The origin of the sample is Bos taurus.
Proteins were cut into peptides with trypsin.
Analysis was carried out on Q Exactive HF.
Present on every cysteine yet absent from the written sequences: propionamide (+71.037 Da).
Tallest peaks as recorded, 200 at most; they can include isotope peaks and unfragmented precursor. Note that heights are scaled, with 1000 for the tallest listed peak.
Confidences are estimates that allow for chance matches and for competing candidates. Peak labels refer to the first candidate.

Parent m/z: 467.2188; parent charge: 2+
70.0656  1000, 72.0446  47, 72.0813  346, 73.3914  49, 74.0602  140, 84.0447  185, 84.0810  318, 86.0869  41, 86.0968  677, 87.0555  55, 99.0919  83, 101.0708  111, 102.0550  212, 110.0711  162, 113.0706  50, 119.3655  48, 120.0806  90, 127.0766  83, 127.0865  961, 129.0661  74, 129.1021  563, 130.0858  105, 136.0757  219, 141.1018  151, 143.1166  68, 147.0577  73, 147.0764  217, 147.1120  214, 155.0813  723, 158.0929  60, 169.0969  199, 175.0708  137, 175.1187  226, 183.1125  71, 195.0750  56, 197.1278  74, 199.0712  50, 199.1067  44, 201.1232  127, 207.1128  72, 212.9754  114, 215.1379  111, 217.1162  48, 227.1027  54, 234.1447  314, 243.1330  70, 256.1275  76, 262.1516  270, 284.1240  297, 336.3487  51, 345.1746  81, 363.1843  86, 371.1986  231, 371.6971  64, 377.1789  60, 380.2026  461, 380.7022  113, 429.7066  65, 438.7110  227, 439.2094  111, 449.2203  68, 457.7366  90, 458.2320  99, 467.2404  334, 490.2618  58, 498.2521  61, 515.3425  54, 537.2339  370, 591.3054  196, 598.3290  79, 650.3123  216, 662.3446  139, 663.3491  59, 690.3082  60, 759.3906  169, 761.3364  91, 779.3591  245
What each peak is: 147.1120 [y1 +K], 234.1447 [y2 +S], 363.1843 [y3 +E], 537.2339 [y4 +C], 650.3123 [y5 +L], 779.3591 [y6 +E], 438.7110 [y7^2 +P], 155.0813 [b2 +GP], 284.1240 [b3 +E], 129.1021 [y1-H2O], 130.0858 [y1-NH3], 217.1162 [y2-NH3], 345.1746 [y3-H2O], 429.7066 [y7-H2O^2], 127.0865 [a2], 256.1275 [a3], 199.1067 [int PE-CO], 215.1379 [int EL-CO], 227.1027 [int PE], 243.1330 [int EL], 70.0656 [immonium P], 84.0447 [immonium E-H2O], 84.0810 [immonium K-NH3], 86.0968 [immonium L/I], 102.0550 [immonium E], 439.2094 [y7^2+i]
Candidate: GPELCESK (confidence 0.99)
Modified residues: only the fixed ones | Error: -4.6 ppm | Order not fixed by the main ion series: none